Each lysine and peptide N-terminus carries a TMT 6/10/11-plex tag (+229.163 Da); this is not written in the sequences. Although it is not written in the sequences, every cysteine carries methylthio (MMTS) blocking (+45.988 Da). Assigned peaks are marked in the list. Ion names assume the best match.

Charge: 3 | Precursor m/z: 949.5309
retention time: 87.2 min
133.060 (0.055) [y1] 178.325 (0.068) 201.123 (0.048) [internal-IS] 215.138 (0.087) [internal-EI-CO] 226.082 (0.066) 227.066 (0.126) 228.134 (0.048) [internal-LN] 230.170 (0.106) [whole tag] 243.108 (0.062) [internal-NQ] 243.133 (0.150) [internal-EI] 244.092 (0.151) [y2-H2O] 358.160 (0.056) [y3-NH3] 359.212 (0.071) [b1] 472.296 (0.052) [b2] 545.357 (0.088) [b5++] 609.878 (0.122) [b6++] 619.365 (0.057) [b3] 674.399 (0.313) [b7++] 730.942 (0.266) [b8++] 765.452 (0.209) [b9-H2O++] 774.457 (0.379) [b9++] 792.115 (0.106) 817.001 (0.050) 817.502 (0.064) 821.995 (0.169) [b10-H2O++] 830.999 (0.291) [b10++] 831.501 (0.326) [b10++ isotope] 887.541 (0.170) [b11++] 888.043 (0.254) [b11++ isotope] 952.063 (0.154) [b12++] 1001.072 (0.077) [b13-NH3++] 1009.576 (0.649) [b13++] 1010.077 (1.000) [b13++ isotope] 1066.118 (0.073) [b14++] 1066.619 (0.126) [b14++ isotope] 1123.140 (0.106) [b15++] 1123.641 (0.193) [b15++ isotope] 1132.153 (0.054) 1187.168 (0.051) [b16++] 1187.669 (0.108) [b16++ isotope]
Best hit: ELFLKEEISLLEDLNQVIEN - 99%
Precursor mass error: -0.8 ppm; Matched intensity: 92%; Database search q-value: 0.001; Species: Mus musculus; Neutral mass: 2845.571 Da; Residues the ladder does not order: L4-K5, V17-E19

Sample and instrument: organism=Mus musculus. Sample details: strain: C57BL/6J; material: quadriceps muscle; extract: TiO2 phosphopeptide enrichment (acetyl-lysine flow-through); sex: female; mixed groups: young, aged, aged + Corylin, pooled reference. Proteins were subjected to digestion with trypsin. Instrument for these spectra: Orbitrap Fusion Lumos.